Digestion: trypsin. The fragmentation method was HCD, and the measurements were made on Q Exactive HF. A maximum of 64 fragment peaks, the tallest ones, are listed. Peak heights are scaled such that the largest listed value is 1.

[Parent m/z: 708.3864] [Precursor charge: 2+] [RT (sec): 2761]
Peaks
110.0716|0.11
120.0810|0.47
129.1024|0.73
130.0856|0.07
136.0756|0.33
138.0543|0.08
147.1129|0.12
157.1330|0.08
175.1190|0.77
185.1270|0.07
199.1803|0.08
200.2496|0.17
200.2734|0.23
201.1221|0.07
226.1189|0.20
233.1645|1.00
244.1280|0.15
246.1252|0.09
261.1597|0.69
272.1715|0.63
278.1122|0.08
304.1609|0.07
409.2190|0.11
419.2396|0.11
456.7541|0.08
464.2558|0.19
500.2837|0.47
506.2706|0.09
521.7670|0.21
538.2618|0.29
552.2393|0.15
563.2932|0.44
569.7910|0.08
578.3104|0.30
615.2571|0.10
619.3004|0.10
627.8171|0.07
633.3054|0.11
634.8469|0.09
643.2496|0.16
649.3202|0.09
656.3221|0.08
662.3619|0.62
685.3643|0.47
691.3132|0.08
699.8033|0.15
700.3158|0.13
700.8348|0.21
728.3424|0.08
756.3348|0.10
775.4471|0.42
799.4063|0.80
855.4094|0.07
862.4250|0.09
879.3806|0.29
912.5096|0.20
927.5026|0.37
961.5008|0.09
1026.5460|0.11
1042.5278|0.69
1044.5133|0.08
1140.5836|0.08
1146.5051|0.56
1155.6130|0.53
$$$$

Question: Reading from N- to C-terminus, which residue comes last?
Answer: Arginine (R)

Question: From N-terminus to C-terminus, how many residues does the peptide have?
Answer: Residue count: 12.

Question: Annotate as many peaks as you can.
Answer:
  175.1190 y1 +R
  304.1609 y2 +E
  500.2837 y4 +PV
  685.3643 y6 +GQ
  799.4063 y7 +N
  927.5026 y8 +K
  464.2558 y8²⁺
  1042.5278 y9 +D
  521.7670 y9²⁺
  1155.6130 y10 +I
  578.3104 y10²⁺
  634.8469 y11²⁺ +I
  261.1597 b2 +FI
  569.7910 y10-NH3²⁺
  233.1645 a2
  226.1189 internal QP
  244.1280 internal DK
  120.0810 imm. F

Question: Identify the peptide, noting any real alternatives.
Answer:
1. FIIDKNGQPVER (near certain, 99%)
Likely co-fragmented peptide: YNNNHIVGSPFR (2+, m/z 709.35): b2 278.1122, y3 419.2396, y4 506.2706, y5 563.2932, y6 662.3619, y7 775.4471, b7 855.4094, y8 912.5096, y9 1026.5460